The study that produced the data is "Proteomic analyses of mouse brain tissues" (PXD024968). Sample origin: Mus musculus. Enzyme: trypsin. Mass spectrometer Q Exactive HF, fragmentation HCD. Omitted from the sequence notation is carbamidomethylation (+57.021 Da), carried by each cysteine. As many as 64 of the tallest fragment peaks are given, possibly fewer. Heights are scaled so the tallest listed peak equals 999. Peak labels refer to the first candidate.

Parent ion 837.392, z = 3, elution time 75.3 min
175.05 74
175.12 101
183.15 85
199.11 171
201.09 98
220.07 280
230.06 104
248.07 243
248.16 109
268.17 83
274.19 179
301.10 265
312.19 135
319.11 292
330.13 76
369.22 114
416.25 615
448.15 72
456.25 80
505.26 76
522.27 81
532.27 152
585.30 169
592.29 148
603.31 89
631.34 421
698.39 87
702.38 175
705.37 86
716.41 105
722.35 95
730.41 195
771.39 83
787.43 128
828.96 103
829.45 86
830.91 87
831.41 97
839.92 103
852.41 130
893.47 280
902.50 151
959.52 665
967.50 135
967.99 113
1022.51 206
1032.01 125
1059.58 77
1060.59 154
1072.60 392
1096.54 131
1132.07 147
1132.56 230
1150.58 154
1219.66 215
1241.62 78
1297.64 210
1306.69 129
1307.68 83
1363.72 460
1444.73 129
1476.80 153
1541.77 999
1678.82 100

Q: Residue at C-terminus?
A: The residue is arginine (R).

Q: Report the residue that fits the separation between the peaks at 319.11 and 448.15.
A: Taking the difference yields 129.04, in agreement with glutamate (E), residue mass 129.04.

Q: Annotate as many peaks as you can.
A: y1+ = 175.12, y2+ = 274.19, y4+ = 532.27, y5+ = 631.34, y6+ = 730.41, y7+ = 893.47, y8+ = 1022.51, y9+ = 1150.58, y10+ = 1297.64, y11+ = 1444.73, y12+ = 1541.77, y12++ = 771.39, y13+ = 1678.82, y13++ = 839.92, y16++ = 967.50, y17++ = 1032.01, y18++ = 1096.54, y19++ = 1132.07, b2+ = 248.07, b3+ = 319.11, b4+ = 448.15, y9-H2O+ = 1132.56, y13-H2O++ = 830.91, b2-H2O+ = 230.06, b3-H2O+ = 301.10, a2+ = 220.07, int(AE) = 201.09, int(AEE) = 330.13, y13-H2O++ iso1 = 831.41

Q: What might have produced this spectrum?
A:
1. CSAEEALAHPFFQEYVVEEVR - firm